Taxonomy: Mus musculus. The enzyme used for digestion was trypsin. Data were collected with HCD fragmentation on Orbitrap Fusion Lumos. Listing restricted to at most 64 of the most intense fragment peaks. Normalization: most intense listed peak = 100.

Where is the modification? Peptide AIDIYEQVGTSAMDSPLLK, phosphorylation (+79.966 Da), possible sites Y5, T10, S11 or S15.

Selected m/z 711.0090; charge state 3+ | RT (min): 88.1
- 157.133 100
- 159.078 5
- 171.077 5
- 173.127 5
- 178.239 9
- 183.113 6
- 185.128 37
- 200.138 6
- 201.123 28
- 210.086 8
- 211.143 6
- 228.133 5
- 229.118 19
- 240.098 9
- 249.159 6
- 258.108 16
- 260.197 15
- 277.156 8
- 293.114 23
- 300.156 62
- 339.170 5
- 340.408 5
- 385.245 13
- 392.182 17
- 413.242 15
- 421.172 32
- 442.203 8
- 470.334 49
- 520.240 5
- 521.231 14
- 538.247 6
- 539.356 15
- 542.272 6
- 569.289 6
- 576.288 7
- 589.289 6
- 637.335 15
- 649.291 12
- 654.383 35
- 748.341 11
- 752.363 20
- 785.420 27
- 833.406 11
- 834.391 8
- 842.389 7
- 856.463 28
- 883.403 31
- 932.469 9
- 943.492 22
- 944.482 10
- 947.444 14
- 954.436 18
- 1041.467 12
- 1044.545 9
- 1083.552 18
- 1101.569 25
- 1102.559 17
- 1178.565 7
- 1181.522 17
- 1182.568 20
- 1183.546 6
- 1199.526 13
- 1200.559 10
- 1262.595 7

Position of the modification: S15. Written out: AIDIYEQVGTSAMDS(ph)PLLK. It is S15, and not S11, that fits y6 at 752.363, y7 at 883.403 and y8 at 954.436. The ions y6 at 752.363, y7 at 883.403 and y8 at 954.436 fit S15 and not T10. Take y6 at 752.363, y7 at 883.403 and y8 at 954.436: this evidence fits S15 and not Y5.

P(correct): 0.99
Peaks accounted for:
a2: 157.133
b3: 300.156
y4: 470.334
b2: 185.128
y6-98: 654.383
int(YEQ): 421.172
y7: 883.403
int(ID-28): 201.123
y8-98: 856.463
y7-98: 785.420
y11-98: 1101.569
int(YE): 293.114
y9-98: 943.492
y6: 752.363
int(ID): 229.118
y8: 954.436
int(DIY): 392.182
y11-18: 1181.522
int(EQ): 258.108
b4: 413.242
y5-98: 539.356
y2: 260.197
y5: 637.335
y9(2+): 521.231
a4: 385.245
y11: 1199.526
y9: 1041.467
b7: 833.406
y10-98: 1044.545
b8: 932.469
int(EQ-18): 240.098
int(IY): 277.156
y7(2+): 442.203
int(QV-28): 200.138
int(PL): 211.143
int(IY-28): 249.159
int(QV): 228.133
int(YEQV): 520.240
int(GT): 159.078